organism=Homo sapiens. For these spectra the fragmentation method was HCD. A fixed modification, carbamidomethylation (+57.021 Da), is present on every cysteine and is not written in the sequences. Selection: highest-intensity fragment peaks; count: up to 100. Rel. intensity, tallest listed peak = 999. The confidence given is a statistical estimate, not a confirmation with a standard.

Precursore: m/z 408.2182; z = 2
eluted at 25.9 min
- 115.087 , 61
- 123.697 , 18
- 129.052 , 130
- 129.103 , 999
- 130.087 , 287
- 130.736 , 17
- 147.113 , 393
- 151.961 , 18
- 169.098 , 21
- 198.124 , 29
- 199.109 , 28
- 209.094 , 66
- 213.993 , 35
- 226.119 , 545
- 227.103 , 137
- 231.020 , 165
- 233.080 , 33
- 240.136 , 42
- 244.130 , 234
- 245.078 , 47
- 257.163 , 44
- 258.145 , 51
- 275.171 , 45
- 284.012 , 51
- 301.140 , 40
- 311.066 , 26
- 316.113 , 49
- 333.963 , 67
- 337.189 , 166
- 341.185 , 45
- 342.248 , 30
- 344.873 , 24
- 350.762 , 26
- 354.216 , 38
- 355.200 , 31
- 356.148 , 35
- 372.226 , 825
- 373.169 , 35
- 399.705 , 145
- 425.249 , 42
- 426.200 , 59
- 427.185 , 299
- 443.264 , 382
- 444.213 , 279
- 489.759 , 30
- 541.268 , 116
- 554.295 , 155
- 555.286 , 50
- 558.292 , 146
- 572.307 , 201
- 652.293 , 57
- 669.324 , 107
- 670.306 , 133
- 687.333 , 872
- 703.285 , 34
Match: KDEAPQK
How sure: confident
PTMs: none
Molecular formula: C34H58N10O13
Error: +4.1 ppm
Matched intensity: 83%
Backbone bonds with an ion: 6 of 6
Protein: Probable bifunctional dTTP/UTP pyrophosphatase/methyltransferase protein (ASMTL, O95671)
Residues: 314-320
Organism: Homo sapiens
Order taken from the database: none
Marked peaks: [(129.103, "y1-H2O+"), (687.333, "y6+"), (372.226, "y3+"), (226.119, "b2-H2O+"), (147.113, "y1+"), (443.264, "y4+"), (427.185, "b4-NH3+"), (130.087, "y1-NH3+"), (444.213, "b4+"), (244.130, "b2+"), (572.307, "y5+"), (554.295, "y5-H2O+"), (399.705, "prec-NH3++"), (227.103, "b2-NH3+"), (670.306, "y6-NH3+"), (541.268, "b5+"), (669.324, "b6+"), (426.200, "b4-H2O+"), (652.293, "b6-NH3+"), (258.145, "y2-NH3+"), (316.113, "int. DEA"), (245.078, "int. DE"), (275.171, "y2+"), (257.163, "y2-H2O+"), (425.249, "y4-H2O+"), (354.216, "y3-H2O+"), (373.169, "b3+"), (356.148, "b3-NH3+"), (355.200, "y3-NH3+"), (169.098, "int. AP")]